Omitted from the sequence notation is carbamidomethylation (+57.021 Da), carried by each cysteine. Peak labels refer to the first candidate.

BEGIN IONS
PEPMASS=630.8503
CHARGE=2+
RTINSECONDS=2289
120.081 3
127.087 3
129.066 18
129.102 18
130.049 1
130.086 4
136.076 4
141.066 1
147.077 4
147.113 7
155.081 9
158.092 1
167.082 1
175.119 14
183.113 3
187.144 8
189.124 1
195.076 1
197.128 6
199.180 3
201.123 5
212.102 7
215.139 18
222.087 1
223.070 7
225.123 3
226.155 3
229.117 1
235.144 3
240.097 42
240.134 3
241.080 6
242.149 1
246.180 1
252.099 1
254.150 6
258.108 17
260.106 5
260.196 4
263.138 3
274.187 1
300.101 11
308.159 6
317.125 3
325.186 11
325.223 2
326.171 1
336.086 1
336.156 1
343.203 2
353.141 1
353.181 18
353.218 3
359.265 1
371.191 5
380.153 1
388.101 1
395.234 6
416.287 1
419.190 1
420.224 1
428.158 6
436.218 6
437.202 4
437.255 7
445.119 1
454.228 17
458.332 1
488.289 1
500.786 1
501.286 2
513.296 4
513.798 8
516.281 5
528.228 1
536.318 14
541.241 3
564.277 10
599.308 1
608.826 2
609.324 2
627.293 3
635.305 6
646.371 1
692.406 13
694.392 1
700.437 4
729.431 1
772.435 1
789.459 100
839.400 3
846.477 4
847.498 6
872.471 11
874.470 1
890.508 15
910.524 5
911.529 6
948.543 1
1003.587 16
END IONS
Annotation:
127.087  internal PG-CO
136.076  Y immonium
155.081  internal PG
158.092  y1-NH3
175.119  y1
187.144  internal LT-CO
197.128  internal LT-H2O
215.139  internal LT
235.144  internal VY-CO
240.097  b2-H2O
241.080  b2-NH3
242.149  internal QL
254.150  internal PGV
258.108  b2
263.138  internal VY
274.187  y2
353.181  b3-H2O
353.218  internal PGVV
371.191  b3
395.234  y7²⁺
420.224  y3-NH3
454.228  b4-H2O
516.281  internal PGVVY
536.318  y4
692.406  y6
772.435  y7-NH3
789.459  y7
890.508  y8
1003.587  y9
ID: EQLTPGVVYVR - almost certain, 99%
Elemental formula: C57H93N15O17; Calculated mass: 1259.6874 Da; Error: -1.1 ppm; Share of listed intensity explained: 57%; Cleavages seen: 7 of 10

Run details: The sample was prepared from Homo sapiens. Precursors were fragmented using HCD.